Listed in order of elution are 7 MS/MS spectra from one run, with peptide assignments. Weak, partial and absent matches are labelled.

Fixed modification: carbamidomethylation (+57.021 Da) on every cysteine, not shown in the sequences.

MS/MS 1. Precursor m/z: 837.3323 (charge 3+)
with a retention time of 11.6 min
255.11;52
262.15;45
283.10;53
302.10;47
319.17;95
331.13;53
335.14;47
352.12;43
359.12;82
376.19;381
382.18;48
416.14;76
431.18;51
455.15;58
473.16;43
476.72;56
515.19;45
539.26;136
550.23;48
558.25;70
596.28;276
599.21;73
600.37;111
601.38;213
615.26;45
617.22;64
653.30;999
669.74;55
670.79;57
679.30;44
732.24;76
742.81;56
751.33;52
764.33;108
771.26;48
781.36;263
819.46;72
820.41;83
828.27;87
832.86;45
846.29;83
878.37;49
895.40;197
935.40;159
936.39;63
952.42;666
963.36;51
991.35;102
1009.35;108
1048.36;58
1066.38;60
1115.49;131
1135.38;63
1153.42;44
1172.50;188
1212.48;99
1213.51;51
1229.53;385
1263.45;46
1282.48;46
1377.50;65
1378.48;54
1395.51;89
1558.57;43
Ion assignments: 653.30 y(7) | 952.42 y(10) | 1229.53 y(13) | 376.19 y(4) | 596.28 y(6) | 781.36 y(8) | 895.40 y(9) | 1172.50 y(12) | 935.40 y(10)-17 | 539.26 y(5) | 1115.49 y(11) | 764.33 y(8)-17 | 1009.35 b(12) | 991.35 b(12)-18 | 319.17 y(3) | 1395.51 b(17) | 828.27 b(11)-18 | 846.29 b(11) | 359.12 b(4) | 416.14 b(5) | 732.24 b(9) | 599.21 b(8)-18 | 558.25 y(11)^2 | 1377.50 b(17)-18 | 617.22 b(8) | 1135.38 b(14)-18 | 1066.38 b(13) | 1048.36 b(13)-18 | 455.15 b(6)-18 | 670.79 y(14)-17^2 | 476.72 y(10)^2 | 742.81 y(16)-17^2 | 1378.48 b(17)-17 | 331.13 a(4) | 751.33 y(16)^2 | 878.37 y(9)-17 | 771.26 b(10)-18 | 382.18 y(8)-18^2 | 335.14 int. YGN | 302.10 int. GDE | 1263.45 b(15)-18 | 832.86 y(17)^2 | 262.15 y(2) | 615.26 y(13)^2 | 1153.42 b(14) | 679.30 y(14)^2 | 1558.57 b(18) | 473.16 b(6)
Rank 1: GGDEGGGSDGGYGSQGGYGNQGGYGGSR, probability 99%
Protein: Uncharacterized protein (MXAN_7354, Q1CVW1)
Location: 131-158
Taxon: Myxococcus xanthus
Measured neutral mass: 2508.975 Da

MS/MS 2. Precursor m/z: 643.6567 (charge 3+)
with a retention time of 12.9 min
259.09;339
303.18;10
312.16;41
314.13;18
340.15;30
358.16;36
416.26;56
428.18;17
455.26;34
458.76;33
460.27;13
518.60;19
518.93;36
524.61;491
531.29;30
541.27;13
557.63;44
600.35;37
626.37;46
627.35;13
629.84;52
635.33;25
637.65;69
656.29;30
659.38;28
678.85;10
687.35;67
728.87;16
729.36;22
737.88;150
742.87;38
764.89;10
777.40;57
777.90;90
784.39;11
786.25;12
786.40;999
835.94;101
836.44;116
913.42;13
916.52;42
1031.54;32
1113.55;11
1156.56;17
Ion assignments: 786.40 y(13)^2 | 524.61 y(13)^3 | 259.09 b(2) | 737.88 y(12)^2 | 836.44 y(14)^2+i | 835.94 y(14)^2 | 777.90 y(13)-17^2 | 637.65 p-18^3 | 687.35 y(11)^2 | 777.40 y(13)-18^2 | 416.26 y(3) | 629.84 y(10)^2 | 557.63 y(14)^3 | 916.52 y(7) | 358.16 b(3) | 458.76 y(7)^2 | 1031.54 y(8) | 531.29 y(4) | 656.29 int. PTDNLD | 340.15 b(3)-18 | 659.38 y(5) | 729.36 y(12)-17^2 | 314.13 int. PTD | 428.18 int. PTDN | 728.87 y(12)-18^2 | 678.85 y(11)-17^2 | 303.18 y(2)
Rank 1: EEVPTDNLDKEKDIQR, probability 99%
Protein: Elongation factor Ts (tsf, Q1D1I0)
Location: 112-127
Taxon: Myxococcus xanthus
Measured neutral mass: 1927.948 Da

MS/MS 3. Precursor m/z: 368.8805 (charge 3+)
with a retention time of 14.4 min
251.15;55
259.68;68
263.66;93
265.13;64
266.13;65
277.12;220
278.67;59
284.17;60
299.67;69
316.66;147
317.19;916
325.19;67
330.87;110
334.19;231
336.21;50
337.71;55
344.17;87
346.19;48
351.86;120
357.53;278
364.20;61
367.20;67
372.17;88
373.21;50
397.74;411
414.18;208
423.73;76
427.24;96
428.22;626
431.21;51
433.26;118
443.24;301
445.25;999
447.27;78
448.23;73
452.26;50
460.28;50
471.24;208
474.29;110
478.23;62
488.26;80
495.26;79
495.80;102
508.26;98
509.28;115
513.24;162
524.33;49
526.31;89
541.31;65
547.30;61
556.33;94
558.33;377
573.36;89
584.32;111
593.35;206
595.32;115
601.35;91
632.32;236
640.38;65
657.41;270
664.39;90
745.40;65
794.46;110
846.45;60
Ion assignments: 445.25 y(4) | 317.19 y(3) | 428.22 y(4)-17 | 397.74 y(7)^2 | 558.33 y(5) | 657.41 y(6) | 334.19 int. PVH | 433.26 int. PVHV | 794.46 y(7) | 330.87 y(9)^3 | 495.80 y(9)^2 | 427.24 y(4)-18 | 447.27 y(8)^2 | 448.23 b(4) | 640.38 y(6)-17 | 541.31 y(5)-17 | 547.30 b(5) | 431.21 b(4)-17
Rank 1: NPVHVLQAAR, probability 99%
Protein: Probable transaldolase (tal, Q1CZW4)
Location: 168-177
Taxon: Myxococcus xanthus
Measured neutral mass: 1103.620 Da

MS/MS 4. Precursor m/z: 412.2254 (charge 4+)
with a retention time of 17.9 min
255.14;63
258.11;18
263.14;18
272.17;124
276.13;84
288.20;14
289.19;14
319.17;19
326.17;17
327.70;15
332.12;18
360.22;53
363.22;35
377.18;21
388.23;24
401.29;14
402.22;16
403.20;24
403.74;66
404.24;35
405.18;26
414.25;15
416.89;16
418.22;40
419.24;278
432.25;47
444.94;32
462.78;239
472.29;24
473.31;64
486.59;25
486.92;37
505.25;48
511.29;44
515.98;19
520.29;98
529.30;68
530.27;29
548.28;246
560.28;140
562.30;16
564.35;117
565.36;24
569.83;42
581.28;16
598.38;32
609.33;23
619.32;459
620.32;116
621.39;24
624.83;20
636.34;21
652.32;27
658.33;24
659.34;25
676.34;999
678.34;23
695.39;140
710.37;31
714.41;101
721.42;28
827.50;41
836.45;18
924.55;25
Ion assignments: 432.25 y(4) | 624.83 y(12)^2 | 319.17 y(3) | 416.89 y(12)^3 | 414.25 y(4)-18
Rank 1: GLQVAAAHTEHVLGSR, probability 60%
Measured neutral mass: 1644.872 Da
Looks chimeric with: FGAEFPR, 2+, precursor 412.21. Ions: 272.17 y(2) | 276.13 b(3) | 405.18 b(4) | 419.24 y(3) | 548.28 y(4) | 619.32 y(5) | 676.34 y(6)

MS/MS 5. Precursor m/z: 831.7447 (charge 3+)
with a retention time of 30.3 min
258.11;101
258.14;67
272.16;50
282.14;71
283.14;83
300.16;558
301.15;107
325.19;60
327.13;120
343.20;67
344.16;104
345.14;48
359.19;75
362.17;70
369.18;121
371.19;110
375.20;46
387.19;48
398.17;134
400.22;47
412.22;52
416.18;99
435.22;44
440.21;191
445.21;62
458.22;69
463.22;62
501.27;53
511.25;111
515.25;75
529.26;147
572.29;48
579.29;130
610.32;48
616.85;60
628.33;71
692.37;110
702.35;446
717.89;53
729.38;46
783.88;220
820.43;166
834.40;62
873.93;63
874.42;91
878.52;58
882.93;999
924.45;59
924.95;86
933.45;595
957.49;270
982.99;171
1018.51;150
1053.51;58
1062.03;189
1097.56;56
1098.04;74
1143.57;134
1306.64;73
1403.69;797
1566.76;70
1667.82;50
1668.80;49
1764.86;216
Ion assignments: 882.93 y(14)^2 | 1403.69 y(11) | 933.45 y(15)^2 | 300.16 b(3) | 702.35 y(11)^2 | 957.49 y(8) | 783.88 y(12)^2 | 1764.86 y(14) | 440.21 b(5)-18 | 1062.03 y(18)^2 | 982.99 y(16)^2 | 820.43 y(7) | 1018.51 y(17)^2 | 529.26 b(6) | 1143.57 y(9) | 579.29 y(5) | 511.25 b(6)-18 | 371.19 b(4) | 692.37 y(6) | 344.16 int. PTY-18 | 258.11 int. DAA | 874.42 y(14)-17^2 | 924.95 y(15)-17^2 | 359.19 int. SAVT | 1306.64 y(10) | 628.33 b(7) | 282.14 b(3)-18 | 1566.76 y(12) | 362.17 int. PTY | 458.22 b(5) | 343.20 a(4) | 258.14 int. SAV | 873.93 y(14)-18^2 | 834.40 y(13)^2 | 463.22 int. TPTY | 924.45 y(15)-18^2 | 1053.51 y(18)-17^2 | 501.27 a(6) | 272.16 a(3) | 345.14 int. DAAS | 572.29 y(9)^2 | 610.32 b(7)-18 | 375.20 y(3) | 729.38 b(8)
Rank 1: LDAASAVTPTYPYWHQLGFAER, probability 99%
Protein: Aldo/keto reductase (BHS09_35360, A0AAE6KWJ7)
Location: 317-338
Taxon: Myxococcus xanthus
Measured neutral mass: 2492.212 Da

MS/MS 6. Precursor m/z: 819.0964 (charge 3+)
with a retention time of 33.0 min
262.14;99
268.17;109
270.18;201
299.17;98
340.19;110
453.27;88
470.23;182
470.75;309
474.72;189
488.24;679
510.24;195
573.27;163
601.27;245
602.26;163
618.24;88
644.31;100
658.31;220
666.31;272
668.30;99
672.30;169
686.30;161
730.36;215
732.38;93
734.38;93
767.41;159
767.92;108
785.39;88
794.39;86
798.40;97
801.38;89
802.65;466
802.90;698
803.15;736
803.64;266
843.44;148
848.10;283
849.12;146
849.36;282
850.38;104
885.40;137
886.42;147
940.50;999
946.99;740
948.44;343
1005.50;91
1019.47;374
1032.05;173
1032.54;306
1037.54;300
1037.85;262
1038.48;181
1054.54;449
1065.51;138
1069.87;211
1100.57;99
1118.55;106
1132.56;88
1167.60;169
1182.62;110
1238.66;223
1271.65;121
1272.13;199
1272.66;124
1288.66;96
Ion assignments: 940.50 y(8) | 488.24 y(4) | 1054.54 y(9) | 470.75 y(8)^2 | 1238.66 y(11) | 730.36 y(6) | 270.18 b(3) | 470.23 y(4)-18 | 1167.60 y(10) | 843.44 y(7) | 340.19 int. PIE | 1118.55 b(11) | 262.14 y(2) | 299.17 int. ALN | 1288.66 b(13) | 453.27 int. PIEL
Rank 1: GLVPVSADSEYVALNPIELPEDK, probability 90%
Protein: Probable transcriptional regulatory protein MXAN_7062 (MXAN_7062, Q1CWP8)
Location: 193-215
Taxon: Myxococcus xanthus
Measured neutral mass: 2454.267 Da

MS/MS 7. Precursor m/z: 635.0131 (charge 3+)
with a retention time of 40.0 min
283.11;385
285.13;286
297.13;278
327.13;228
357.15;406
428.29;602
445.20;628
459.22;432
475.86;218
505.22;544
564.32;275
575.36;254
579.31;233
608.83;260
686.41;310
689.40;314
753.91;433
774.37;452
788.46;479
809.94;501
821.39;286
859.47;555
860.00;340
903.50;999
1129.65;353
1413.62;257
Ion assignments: 903.50 y(8) | 428.29 y(4) | 788.46 y(7) | 774.37 b(7) | 1129.65 y(10) | 689.40 y(6) | 575.36 y(5)
Rank 1: SVEPDFVLIDVNFPALK, probability 90%
Measured neutral mass: 1902.017 Da

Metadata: Species: Myxococcus xanthus. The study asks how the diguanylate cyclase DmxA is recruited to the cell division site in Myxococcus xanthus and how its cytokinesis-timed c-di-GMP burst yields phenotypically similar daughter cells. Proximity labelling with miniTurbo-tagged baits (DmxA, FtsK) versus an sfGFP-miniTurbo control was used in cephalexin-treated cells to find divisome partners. Recorded for this sample: material: cells; treatment: biotin 100 µM and cephalexin 35 µg/ml; time: 4 h; medium: 1% CTT liquid medium; extract: streptavidin enrichment of biotinylated proteins, on-bead tryptic digest. Peptides were produced with trypsin as the protease. Spectra from Orbitrap Exploris 480, fragmentation method HCD.